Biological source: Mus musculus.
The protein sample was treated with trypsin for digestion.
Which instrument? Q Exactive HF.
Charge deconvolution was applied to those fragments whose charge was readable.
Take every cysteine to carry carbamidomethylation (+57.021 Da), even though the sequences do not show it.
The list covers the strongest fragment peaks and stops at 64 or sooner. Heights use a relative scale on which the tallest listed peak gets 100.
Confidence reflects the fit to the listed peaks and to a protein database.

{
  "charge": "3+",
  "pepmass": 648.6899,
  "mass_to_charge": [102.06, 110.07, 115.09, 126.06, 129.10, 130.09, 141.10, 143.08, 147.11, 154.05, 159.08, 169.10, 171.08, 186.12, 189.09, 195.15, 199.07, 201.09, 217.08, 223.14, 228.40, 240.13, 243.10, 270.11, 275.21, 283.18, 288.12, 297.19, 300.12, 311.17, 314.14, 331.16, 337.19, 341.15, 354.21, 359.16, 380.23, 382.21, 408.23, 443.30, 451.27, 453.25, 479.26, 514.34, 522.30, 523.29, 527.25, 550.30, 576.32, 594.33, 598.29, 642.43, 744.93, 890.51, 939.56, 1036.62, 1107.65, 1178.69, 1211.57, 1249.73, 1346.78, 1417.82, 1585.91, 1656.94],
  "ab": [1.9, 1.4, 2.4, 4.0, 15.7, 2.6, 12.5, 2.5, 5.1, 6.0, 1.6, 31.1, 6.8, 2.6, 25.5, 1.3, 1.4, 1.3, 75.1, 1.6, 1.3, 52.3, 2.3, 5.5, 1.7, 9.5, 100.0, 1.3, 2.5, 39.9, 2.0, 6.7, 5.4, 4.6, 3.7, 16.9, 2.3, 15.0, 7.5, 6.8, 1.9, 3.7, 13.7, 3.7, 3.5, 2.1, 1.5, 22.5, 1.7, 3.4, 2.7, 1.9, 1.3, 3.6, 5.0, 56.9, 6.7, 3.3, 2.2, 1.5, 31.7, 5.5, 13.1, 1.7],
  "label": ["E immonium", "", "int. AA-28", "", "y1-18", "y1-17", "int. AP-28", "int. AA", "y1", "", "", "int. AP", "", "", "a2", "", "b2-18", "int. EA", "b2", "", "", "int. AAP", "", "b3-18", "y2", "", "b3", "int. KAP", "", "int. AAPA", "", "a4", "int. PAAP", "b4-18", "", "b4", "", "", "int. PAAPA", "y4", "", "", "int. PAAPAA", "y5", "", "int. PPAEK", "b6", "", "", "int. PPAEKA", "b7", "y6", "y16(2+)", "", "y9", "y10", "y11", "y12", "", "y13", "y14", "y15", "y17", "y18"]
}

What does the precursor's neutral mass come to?
M = (m/z − 1.00728) × 3 = 1943.048 Da.

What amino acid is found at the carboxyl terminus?
K (lysine).

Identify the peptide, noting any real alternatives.
SEAAPAAPAAAPPAEKAPAKK
Probability: 0.99

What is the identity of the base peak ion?
That peak, m/z 288.12, is b3: the first 3 residues (SEA), charge 1+.

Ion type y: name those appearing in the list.
y1, y2, y4, y5, y6, y9, y10, y11, y12, y13, y14, y15, y16, y17 and y18.